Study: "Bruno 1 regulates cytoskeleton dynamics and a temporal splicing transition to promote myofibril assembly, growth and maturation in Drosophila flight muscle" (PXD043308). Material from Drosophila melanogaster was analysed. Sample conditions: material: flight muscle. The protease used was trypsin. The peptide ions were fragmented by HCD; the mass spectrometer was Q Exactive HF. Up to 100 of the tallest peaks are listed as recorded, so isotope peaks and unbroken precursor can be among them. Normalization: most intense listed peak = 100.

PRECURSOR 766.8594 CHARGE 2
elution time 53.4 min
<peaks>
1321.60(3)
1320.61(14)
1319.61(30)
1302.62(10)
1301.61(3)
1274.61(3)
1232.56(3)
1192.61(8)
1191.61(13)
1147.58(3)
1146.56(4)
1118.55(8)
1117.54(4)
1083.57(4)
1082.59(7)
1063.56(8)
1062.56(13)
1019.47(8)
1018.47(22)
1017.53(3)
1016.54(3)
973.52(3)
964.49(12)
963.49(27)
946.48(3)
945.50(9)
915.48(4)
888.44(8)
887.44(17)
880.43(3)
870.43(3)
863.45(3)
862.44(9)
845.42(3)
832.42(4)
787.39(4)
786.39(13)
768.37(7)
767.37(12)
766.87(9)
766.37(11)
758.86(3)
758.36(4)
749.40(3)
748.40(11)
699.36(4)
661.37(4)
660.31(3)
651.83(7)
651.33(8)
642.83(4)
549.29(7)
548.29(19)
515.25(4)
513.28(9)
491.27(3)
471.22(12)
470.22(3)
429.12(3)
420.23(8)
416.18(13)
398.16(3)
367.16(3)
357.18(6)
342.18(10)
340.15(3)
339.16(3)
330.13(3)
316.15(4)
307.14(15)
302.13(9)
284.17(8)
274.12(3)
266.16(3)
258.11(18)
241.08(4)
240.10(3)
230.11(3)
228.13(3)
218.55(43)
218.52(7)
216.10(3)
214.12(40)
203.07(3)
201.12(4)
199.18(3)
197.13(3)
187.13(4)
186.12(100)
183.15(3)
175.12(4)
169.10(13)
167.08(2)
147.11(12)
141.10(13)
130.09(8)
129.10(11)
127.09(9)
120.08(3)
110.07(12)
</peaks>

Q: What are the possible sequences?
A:
- NVSDVMTSWTQHK (firm)

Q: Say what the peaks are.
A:
* 186.12 = a2
* 214.12 = b2
* 1319.61 = y11
* 1018.47 = y8
* 887.44 = y7
* 1320.61 = y11 M+1
* 786.39 = y6
* 416.18 = b4
* 110.07 = H immonium
* 147.11 = y1
* 129.10 = y1-18
* 513.28 = y4
* 302.13 = int. VSD
* 130.09 = y1-17
* 284.17 = y2
* 888.44 = y7 M+1
* 1019.47 = y8 M+1
* 699.36 = y5
* 187.13 = a2 M+1
* 758.36 = prec-17^2
* 515.25 = b5
* 1117.54 = y9
* 787.39 = y6 M+1
* 1232.56 = y10
* 266.16 = y2-18
* 230.11 = int. TQ
* 660.31 = y11^2
* 398.16 = b4-18
* 1301.61 = y11-18
* 758.86 = prec-17^2 M+1
* 203.07 = int. SD

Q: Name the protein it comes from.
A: Puromycin-sensitive aminopeptidase (Psa-RC, E8NH92), residues 652 to 664 (not unique: other genes encoding it, 3).

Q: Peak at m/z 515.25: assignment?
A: At m/z 515.25: b5, corresponding to the first 5 residues (NVSDV), charge 1+.

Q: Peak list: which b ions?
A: b2, b4 and b5.